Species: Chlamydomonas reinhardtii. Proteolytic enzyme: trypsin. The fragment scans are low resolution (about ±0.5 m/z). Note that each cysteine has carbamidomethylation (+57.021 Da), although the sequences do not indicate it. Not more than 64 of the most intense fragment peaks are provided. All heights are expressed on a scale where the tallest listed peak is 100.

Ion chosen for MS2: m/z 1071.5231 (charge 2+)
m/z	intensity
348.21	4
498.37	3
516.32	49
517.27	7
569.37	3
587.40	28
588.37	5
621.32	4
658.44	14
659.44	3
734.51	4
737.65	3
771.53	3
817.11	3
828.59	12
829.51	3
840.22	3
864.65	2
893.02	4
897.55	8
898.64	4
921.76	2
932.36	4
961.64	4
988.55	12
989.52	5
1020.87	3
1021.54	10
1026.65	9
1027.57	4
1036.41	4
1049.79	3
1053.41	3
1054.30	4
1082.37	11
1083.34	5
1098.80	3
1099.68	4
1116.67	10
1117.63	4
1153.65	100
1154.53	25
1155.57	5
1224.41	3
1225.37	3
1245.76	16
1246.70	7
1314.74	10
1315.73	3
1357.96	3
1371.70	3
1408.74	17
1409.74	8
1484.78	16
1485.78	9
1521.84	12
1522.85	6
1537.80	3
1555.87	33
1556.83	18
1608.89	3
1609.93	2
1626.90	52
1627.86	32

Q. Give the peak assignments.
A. y4 at 348.21; y6 +PA at 516.32; y7 +A at 587.40; y8 +A at 658.44; y9 +L at 771.53; y10 +G at 828.59; y11 +C at 988.55; y12 +Q at 1116.67; y13 +E at 1245.76; y14 +Y at 1408.74; y15 +L at 1521.84; b5 at 621.32; b6 +L at 734.51; b7 +Y at 897.55; b8 +E at 1026.65; b10 +QC at 1314.74; b11 +G at 1371.70; b12 +L at 1484.78; b13 +A at 1555.87; b14 +A at 1626.90; y6-H2O at 498.37; y7-H2O at 569.37; y12-NH3 at 1099.68; b13-H2O at 1537.80; b14-H2O at 1608.89; y6 13C at 517.27; y7 13C at 588.37; y8 13C at 659.44; y10 13C at 829.51; b7 13C at 898.64; y11 13C at 989.52; b8 13C at 1027.57; y12 13C at 1117.63; y13 13C at 1246.70; b10 13C at 1315.73; y14 13C at 1409.74; b12 13C at 1485.78; y15 13C at 1522.85; b13 13C at 1556.83; b14 13C at 1627.86

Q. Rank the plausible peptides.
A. VMQYVLYEQCGLAAPAGGSK (high, 99%)

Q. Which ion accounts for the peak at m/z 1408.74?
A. m/z 1408.74 is identified as y14, representing the last 14 residues (YEQCGLAAPAGGSK), charge 1+.